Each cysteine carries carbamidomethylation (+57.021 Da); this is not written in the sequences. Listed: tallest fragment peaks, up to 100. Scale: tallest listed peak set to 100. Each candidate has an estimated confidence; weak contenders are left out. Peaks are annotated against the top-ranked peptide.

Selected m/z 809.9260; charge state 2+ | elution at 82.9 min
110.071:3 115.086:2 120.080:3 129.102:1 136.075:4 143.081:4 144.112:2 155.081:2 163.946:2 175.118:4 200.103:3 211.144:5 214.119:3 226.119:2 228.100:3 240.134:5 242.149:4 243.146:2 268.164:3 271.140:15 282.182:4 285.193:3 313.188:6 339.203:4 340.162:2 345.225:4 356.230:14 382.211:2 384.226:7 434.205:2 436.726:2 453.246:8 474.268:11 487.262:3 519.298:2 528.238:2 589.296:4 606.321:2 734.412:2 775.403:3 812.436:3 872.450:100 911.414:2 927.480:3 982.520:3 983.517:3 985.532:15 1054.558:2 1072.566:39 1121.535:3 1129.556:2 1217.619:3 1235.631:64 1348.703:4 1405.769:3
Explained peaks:
ion	m/z
a2	115.086
imm(Y)	136.075
b2	143.081
y1	175.118
internal-AAG	200.103
internal-LP	211.144
b3	214.119
internal-AGI	242.149
a4	243.146
b4	271.140
internal-AAGI	313.188
y3	345.225
a5	356.230
b5	384.226
y8 2+	436.726
y4	474.268
y5	589.296
y7	775.403
y8	872.450
y9	985.532
y10-H2O	1054.558
y10	1072.566
y11-H2O	1217.619
y11	1235.631
y12	1348.703
Best hit: AAAGIYSLPSVDELGR
Probability: 99%
Formula: C71H115N19O24
Calculated monoisotopic mass: 1617.8362 Da
Precursor error: +0.7 ppm
Bond coverage: 12 of 15
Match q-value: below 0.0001
Source protein: Nucleolar protein 9 (TGME49_266400, S8EZ45)
Observed mass: 1617.837 Da
Order taken from the database: S10-V11, L14-G15

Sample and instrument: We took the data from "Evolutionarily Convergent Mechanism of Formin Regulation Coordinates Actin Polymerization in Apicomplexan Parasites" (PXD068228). In terms of species, the sample is from Toxoplasma gondii ME49. Sample conditions: strain: ME49; extract: in-gel tryptic digest. For digestion, trypsin was used. Mass spectrometer used: Orbitrap Eclipse.